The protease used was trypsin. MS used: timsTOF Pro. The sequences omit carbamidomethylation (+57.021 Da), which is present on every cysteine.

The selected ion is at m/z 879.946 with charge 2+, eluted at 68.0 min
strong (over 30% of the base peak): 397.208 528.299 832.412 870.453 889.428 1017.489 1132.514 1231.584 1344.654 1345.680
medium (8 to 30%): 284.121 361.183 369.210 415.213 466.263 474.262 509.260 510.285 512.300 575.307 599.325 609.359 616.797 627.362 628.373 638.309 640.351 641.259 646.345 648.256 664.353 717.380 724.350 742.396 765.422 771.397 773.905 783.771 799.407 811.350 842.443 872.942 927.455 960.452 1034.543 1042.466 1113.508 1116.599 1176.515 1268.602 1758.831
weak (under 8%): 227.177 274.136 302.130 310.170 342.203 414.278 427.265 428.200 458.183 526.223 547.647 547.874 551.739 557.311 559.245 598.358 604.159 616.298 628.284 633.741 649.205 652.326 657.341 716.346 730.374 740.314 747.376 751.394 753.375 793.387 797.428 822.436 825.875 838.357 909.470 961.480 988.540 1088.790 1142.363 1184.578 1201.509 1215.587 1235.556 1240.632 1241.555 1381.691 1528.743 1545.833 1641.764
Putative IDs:
1) DVSIIVDGAGDAATIEGR (99%)
Modifications: none
Calculated mass: 1757.8796 Da
Bond coverage: 14 of 17
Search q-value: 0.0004
Observed mass: 1757.877 Da
Order not fixed by the main ion series: V2-S3, E16-R18
Assignments:
274.136	a3
284.121	b3-H2O
302.130	b3
361.183	y3
397.208	b4-H2O
415.213	b4
474.262	y4
509.260	y11++
510.285	b5-H2O
528.299	b5
557.311	y5-H2O
575.307	y5
609.359	b6-H2O
616.298	y13++
627.362	b6
646.345	y6
717.380	y7
742.396	b7
799.407	b8
822.436	y17++
832.412	y8
870.453	b9
889.428	y9
909.470	b10-H2O
927.455	b10
960.452	y10
1017.489	y11
1132.514	y12
1184.578	b13
1231.584	y13
1344.654	y14